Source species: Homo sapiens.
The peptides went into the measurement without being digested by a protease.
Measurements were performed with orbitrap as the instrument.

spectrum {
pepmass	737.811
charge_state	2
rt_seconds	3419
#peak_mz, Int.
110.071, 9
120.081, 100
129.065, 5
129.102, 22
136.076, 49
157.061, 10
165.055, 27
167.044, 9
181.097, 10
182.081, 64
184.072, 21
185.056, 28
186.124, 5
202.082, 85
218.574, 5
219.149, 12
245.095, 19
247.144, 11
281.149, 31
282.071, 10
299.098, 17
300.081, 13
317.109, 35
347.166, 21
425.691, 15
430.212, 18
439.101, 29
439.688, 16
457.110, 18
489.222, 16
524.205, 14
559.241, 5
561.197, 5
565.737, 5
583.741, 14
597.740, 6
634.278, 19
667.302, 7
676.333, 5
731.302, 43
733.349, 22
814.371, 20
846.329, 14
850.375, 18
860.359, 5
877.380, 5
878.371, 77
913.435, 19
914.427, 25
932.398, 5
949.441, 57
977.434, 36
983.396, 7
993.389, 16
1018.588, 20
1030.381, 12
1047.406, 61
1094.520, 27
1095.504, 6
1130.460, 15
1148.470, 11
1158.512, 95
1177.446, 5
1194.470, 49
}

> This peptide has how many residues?
13 residues long.

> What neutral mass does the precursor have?
1473.607 Da, found by subtracting 1.00728 from the m/z and multiplying the difference by 2.

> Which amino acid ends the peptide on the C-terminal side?
Residue: tyrosine (Y).

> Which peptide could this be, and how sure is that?
  NSDPM[Oxidation]GKEGDFVY - 99%

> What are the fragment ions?
| m/z | ion |
|---|---|
| 120.081 | imm(F) |
| 136.076 | imm(Y) |
| 182.081 | y1 |
| 184.072 | b2-H2O |
| 185.056 | b2-NH3 |
| 186.124 | int(GK) |
| 202.082 | b2 |
| 219.149 | int(FV-CO) |
| 245.095 | int(PM[Oxidation]) |
| 247.144 | int(FV) |
| 281.149 | y2 |
| 299.098 | b3-H2O |
| 300.081 | b3-NH3 |
| 317.109 | b3 |
| 430.212 | int(PM[Oxidation]GK) |
| 524.205 | b10++ |
| 561.197 | b5 |
| 597.740 | b11++ |
| 914.427 | y8 |
| 1030.381 | b10-NH3 |
| 1047.406 | b10 |
| 1094.520 | y10-CH4SO |
| 1158.512 | y10 |
| 1177.446 | b11-NH3 |
| 1194.470 | b11 |

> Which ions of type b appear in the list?
b2, b3, b5, b10 and b11.

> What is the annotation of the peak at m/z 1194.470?
The ion b11 accounts for m/z 1194.470: the first 11 residues (NSDPMGKEGDF), charge 1+.

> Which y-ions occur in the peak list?
y1, y2, y8 and y10.